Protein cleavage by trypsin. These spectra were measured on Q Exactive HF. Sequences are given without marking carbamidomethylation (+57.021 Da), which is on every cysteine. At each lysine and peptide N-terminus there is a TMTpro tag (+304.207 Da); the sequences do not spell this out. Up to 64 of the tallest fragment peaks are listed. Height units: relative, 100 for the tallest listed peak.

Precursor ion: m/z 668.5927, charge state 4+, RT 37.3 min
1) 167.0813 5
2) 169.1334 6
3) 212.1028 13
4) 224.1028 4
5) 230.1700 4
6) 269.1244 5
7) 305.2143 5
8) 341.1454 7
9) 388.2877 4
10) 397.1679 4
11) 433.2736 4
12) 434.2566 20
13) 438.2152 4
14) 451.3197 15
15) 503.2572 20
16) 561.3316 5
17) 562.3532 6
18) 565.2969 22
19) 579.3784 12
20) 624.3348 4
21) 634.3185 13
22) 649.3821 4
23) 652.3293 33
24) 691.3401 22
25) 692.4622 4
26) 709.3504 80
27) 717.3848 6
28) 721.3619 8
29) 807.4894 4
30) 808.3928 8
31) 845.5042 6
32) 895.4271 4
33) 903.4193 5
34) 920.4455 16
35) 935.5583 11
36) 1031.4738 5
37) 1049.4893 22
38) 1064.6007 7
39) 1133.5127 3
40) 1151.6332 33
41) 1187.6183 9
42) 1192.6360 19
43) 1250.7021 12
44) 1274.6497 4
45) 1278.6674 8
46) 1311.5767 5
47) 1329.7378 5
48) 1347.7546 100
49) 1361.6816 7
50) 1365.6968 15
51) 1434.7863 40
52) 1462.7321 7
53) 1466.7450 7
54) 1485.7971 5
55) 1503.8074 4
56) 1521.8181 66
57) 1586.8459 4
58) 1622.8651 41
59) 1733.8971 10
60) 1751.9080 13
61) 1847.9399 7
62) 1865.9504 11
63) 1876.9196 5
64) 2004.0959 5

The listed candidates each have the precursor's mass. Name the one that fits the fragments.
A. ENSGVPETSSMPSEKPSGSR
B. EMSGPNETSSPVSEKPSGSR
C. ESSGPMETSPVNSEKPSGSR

B (EMSGPNETSSPVSEKPSGSR).

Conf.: 0.99
Peak annotations: 212.1028 (int. PN), 269.1244 (int. GPN), 305.2143 (cleaved tag), 341.1454 (int. PNE), 434.2566 (b(1)), 503.2572 (y(5)), 562.3532 (int. EK), 565.2969 (b(2)), 624.3348 (a(3)), 634.3185 (b(3)-H2O), 649.3821 (int. SEK), 652.3293 (b(3)), 691.3401 (b(4)-H2O), 709.3504 (b(4)), 845.5042 (int. PVSEK), 903.4193 (b(6)-NH3), 920.4455 (b(6)), 935.5583 (y(6)), 1031.4738 (b(7)-H2O), 1049.4893 (b(7)), 1064.6007 (y(7)), 1133.5127 (b(8)-NH3), 1151.6332 (y(8)), 1250.7021 (y(9)), 1329.7378 (y(10)-H2O), 1347.7546 (y(10)), 1434.7863 (y(11)), 1503.8074 (y(12)-H2O), 1521.8181 (y(12)), 1622.8651 (y(13)), 1733.8971 (y(14)-H2O), 1751.9080 (y(14)), 1847.9399 (y(15)-H2O), 1865.9504 (y(15))